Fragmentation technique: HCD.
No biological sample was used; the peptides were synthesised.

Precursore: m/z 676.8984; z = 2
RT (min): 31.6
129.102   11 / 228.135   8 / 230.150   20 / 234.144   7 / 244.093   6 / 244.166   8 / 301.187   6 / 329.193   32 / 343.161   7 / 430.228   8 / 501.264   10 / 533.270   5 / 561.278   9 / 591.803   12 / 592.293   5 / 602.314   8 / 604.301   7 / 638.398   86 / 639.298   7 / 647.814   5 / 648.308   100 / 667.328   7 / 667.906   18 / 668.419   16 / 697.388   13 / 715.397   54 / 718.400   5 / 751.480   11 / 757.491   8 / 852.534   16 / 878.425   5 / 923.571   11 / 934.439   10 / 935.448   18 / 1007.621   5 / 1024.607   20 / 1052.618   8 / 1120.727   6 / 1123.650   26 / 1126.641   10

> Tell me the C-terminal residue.
Arginine (R).

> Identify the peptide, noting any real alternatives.
1. TKAEATIPLVPGR | almost certain

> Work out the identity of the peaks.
[(638.398, "y6"), (715.397, "b7"), (329.193, "y3"), (1123.650, "y11"), (1024.607, "b10"), (230.150, "b2"), (852.534, "y8"), (697.388, "b7-H2O"), (923.571, "y9"), (751.480, "y7"), (501.264, "b5"), (602.314, "b6"), (430.228, "b4"), (1052.618, "y10"), (301.187, "b3")]

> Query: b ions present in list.
b2, b3, b4, b5, b6, b7 and b10.

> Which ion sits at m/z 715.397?
Ion: b7. m/z: 715.397. Corresponds to the first 7 residues (TKAEATI), charge 1+.

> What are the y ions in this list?
y3, y6, y7, y8, y9, y10 and y11.

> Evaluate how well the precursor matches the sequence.
The deviation from the calculated m/z of 676.8985 is -0.1 ppm.